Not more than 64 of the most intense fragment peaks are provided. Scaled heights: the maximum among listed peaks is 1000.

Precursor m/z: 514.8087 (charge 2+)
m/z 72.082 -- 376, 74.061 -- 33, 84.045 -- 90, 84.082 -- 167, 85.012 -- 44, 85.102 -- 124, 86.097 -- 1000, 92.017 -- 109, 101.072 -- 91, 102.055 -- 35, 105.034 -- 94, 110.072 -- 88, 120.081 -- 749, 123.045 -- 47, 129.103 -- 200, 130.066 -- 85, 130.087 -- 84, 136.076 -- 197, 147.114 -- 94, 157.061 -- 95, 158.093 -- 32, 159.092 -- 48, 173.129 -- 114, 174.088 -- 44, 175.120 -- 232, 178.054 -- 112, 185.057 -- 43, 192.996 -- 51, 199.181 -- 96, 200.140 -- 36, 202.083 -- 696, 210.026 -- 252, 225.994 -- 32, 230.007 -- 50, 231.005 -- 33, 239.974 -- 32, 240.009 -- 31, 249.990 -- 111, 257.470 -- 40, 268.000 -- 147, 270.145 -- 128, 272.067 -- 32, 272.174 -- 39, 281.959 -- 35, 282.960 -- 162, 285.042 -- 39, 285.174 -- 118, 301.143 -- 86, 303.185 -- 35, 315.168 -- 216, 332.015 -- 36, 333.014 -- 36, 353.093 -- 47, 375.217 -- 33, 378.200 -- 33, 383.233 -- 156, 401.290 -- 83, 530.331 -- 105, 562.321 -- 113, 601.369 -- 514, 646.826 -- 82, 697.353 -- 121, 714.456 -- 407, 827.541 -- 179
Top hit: SNLLAELIR 99%
Modifications: none | Elemental formula: C45H81N13O14 | Calculated monoisotopic mass: 1027.6026 Da | Mass error: +0.2 ppm | Share of listed intensity explained: 41% | Neutral mass: 1027.603 Da
What each peak is: 84.045 Imm-E-H2O | 86.097 Imm-L/I | 102.055 Imm-E | 158.093 y1-NH3+ | 174.088 a2+ | 175.120 y1+ | 185.057 b2-NH3+ | 202.083 b2+ | 315.168 b3+ | 401.290 y3+ | 530.331 y4+ | 601.369 y5+ | 714.456 y6+ | 827.541 y7+

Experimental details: Digestion: trypsin. The mass spectrometer used for acquisition was Q Exactive.